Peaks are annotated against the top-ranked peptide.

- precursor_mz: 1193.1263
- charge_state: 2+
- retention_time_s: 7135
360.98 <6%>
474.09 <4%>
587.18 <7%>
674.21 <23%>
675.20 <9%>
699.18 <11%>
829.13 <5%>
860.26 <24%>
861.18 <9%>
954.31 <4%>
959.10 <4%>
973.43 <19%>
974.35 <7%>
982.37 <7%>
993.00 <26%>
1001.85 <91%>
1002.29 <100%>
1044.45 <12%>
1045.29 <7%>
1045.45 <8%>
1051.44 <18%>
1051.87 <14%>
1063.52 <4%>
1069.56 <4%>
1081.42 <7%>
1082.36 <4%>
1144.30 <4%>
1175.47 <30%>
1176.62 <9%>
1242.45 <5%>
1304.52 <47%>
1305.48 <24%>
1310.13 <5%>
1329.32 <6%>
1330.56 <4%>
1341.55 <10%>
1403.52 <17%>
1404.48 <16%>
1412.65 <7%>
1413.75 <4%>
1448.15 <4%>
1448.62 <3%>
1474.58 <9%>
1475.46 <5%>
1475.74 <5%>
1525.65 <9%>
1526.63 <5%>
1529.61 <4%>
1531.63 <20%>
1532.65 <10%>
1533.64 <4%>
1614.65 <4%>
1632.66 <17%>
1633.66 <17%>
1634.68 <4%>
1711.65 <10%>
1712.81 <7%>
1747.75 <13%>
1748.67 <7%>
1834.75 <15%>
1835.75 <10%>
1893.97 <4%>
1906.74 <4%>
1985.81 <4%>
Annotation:
  360.98 y3
  474.09 y4
  587.18 y5
  674.21 y6
  675.20 y6 13C
  860.26 y7
  861.18 y7 13C
  954.31 a11
  973.43 y8
  974.35 y8 13C
  982.37 b11
  993.00 y19-H2O++
  1002.29 y19++
  1044.45 y9
  1045.29 y9 13C
  1051.44 y20++
  1063.52 b12-H2O
  1081.42 b12
  1082.36 b12 13C
  1175.47 y10
  1176.62 y10 13C
  1304.52 y11
  1305.48 y11 13C
  1341.55 b14
  1403.52 y12
  1404.48 y12 13C
  1412.65 b15
  1413.75 b15 13C
  1474.58 y13
  1475.46 y13 13C
  1525.65 b16
  1526.63 b16 13C
  1531.63 y14
  1532.65 y14 13C
  1614.65 y15-H2O
  1632.66 y15
  1633.66 y15 13C
  1711.65 b17
  1712.81 b17 13C
  1747.75 y16
  1748.67 y16 13C
  1834.75 y17
  1835.75 y17 13C
  1893.97 b19-H2O
  1985.81 y19-NH3
Ranked matches:
- IGIVPASDTGAVEMALWSLLGER	0.99
Theoretical neutral mass: 2384.2410 Da
Mass error: -1.2 ppm
Residues the ladder does not order: I1-I3, P5-A6, G21-R23

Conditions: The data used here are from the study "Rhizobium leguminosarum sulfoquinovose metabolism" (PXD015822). The sample was obtained from Rhizobium cf. leguminosarum. The sample: material: whole cell lysate; treatment: sulfoquinovose. Enzyme used for proteolysis: trypsin. How were the spectra acquired? On LTQ Orbitrap Elite, using CID. Low-resolution MS/MS; allow 0.5 m/z on fragment masses.